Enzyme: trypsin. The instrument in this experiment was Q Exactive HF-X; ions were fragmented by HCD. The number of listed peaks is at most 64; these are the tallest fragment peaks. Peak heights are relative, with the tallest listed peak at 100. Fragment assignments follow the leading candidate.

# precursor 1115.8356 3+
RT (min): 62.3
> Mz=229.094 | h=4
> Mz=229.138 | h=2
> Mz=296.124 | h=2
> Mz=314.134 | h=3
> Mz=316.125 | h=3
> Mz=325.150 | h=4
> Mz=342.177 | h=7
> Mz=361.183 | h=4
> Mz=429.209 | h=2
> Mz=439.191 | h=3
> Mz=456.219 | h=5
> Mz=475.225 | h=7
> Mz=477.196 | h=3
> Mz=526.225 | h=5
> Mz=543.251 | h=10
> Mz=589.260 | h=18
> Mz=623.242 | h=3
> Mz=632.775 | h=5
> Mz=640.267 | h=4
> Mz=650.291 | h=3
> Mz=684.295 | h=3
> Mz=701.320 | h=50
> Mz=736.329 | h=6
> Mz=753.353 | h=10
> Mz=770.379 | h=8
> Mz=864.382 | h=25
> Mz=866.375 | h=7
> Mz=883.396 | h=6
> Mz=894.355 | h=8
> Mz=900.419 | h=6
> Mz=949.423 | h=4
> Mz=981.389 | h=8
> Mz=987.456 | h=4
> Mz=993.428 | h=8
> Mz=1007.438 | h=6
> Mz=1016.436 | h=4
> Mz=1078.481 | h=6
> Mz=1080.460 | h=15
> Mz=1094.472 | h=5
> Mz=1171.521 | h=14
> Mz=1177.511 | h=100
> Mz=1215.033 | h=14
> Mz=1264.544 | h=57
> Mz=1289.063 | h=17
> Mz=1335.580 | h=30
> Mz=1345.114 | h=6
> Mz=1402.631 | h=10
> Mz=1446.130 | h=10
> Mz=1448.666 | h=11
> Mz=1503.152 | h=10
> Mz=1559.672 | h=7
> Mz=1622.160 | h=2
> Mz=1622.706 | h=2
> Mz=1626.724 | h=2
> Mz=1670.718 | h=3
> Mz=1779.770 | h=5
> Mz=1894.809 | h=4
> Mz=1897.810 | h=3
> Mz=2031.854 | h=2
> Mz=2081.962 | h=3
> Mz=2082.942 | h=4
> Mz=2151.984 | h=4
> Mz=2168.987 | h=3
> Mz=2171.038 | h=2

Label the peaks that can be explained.
y3 +GER 361.183
y4 +N 475.225
y6 +PE 701.320
y7 +Y 864.382
y8 +E 993.428
y9 +S 1080.460
y10 +P 1177.511
y10++ 589.260
y11 +S 1264.544
y11++ 632.775
y12 +A 1335.580
y13 +L 1448.666
y16 +SED 1779.770
y17 +D 1894.809
y18 +H 2031.854
y18++ 1016.436
y21++ +PVN 1171.521
y22++ +S 1215.033
y24++ +LF 1345.114
y28++ 1559.672
b3 +NLN 342.177
b4 +N 456.219
b5 +S 543.251
b7 +NL 770.379
b17++ 949.423
b19 +LA 2081.962
b20 +S 2168.987
y6-NH3 684.295
b3-NH3 325.150
b4-NH3 439.191
b5-NH3 526.225
b6-NH3 640.267
b7-NH3 753.353
b8-NH3 900.419
b9-NH3 987.456
b16-NH3++ 883.396
internal NN 229.094
internal PSE-H2O 296.124
internal PSE 314.134
internal NNS 316.125
internal LNNS 429.209
internal PSEY 477.196
internal PVNHDS 650.291

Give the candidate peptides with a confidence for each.
NLNNSNLFSPVNHDSEDLASPSEYPENGER (prob. 0.99)

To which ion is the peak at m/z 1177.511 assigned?
The peak at m/z 1177.511 is assigned to y10, which represents the last 10 residues (PSEYPENGER), charge 1+.

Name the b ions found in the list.
b3, b4, b5, b7, b17, b19 and b20.